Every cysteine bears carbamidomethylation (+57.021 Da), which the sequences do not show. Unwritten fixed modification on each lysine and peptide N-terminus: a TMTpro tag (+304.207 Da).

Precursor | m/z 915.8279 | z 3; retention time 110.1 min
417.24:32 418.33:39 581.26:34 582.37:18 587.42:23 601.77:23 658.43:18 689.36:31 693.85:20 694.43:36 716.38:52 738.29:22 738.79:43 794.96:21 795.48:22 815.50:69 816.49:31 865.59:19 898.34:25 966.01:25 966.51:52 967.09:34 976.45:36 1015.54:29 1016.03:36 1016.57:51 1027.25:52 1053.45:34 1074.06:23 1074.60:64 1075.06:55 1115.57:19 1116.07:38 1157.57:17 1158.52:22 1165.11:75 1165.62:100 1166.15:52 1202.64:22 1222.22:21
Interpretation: ITPAESLGELADCGLVVEAVLER, probability 0.90
Mods: only the fixed ones
Molecular formula: C113[13C]7H202N28[15N]2O40S
Calculated monoisotopic mass: 2744.4591 Da
Neutral mass: 2744.462 Da
Peak labels: y3 (417.24) | y5 (587.42) | y6 (716.38) | y7 (815.50) | y16^2+ (865.59) | b1 (418.33) | b7 (1016.57) | b9 (1202.64) | b10^2+ (658.43) | b11^2+ (693.85) | b16^2+ (966.51) | b17^2+ (1016.03) | b19^2+ (1116.07)

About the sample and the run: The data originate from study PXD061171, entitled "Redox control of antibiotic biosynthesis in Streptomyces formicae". The sample was prepared from Streptomyces formicae. Protein cleavage by trypsin. Instrument: Orbitrap Eclipse; fragmentation: CID. Low-resolution MS/MS; allow 0.5 m/z on fragment masses.